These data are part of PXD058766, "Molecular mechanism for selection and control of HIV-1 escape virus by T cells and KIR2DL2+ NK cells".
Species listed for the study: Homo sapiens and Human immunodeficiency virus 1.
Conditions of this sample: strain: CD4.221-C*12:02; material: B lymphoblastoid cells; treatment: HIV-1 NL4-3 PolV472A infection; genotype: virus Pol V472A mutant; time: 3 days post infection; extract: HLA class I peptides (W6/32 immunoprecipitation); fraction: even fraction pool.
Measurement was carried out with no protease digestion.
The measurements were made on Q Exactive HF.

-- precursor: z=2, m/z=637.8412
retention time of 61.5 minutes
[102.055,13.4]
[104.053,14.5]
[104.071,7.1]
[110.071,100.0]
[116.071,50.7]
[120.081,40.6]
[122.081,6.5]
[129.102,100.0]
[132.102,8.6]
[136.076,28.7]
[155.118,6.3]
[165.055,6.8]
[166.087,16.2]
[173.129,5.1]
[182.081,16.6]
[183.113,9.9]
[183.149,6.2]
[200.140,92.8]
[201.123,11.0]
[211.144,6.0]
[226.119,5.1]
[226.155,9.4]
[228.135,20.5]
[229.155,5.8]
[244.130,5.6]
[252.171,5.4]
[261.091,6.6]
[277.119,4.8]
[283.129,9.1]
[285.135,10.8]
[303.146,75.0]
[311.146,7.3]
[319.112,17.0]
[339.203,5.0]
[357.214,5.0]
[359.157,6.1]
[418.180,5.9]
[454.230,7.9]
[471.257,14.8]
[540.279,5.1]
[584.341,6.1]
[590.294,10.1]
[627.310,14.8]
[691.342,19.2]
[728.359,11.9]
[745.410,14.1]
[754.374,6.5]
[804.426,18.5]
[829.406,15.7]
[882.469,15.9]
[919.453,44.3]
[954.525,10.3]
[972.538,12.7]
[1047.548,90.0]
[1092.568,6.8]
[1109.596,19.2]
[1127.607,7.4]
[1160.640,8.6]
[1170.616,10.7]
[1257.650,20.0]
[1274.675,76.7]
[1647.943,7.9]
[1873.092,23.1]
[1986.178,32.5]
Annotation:
ion	m/z
y1 +F	166.087
y2 +H	303.146
y5 +SSI	590.294
y6 +T	691.342
y7 +I	804.426
y8 +D	919.453
y9 +K	1047.548
y10 +I	1160.640
b2 +NI	228.135
b4 +KD	471.257
b5 +I	584.341
b9	972.538
b10 +H	1109.596
y2-H2O	285.135
b3-NH3	339.203
b4-NH3	454.230
b9-H2O	954.525
b10-NH3	1092.568
a2	200.140
p	1274.675
internal SI-CO	173.129
internal SI-H2O	183.113
internal SI	201.123
internal KD	244.130
internal IKD	357.214
imm H	110.071
imm F	120.081
What it could be:
  NIKDITSSIHF, probability 99%
Elemental formula: C57H91N15O18
Calculated mass: 1273.6667 Da
Intensity explained: 58%
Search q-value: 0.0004
Taxon: Homo sapiens
Neutral mass: 1273.668 Da
Order taken from the database: S7-I9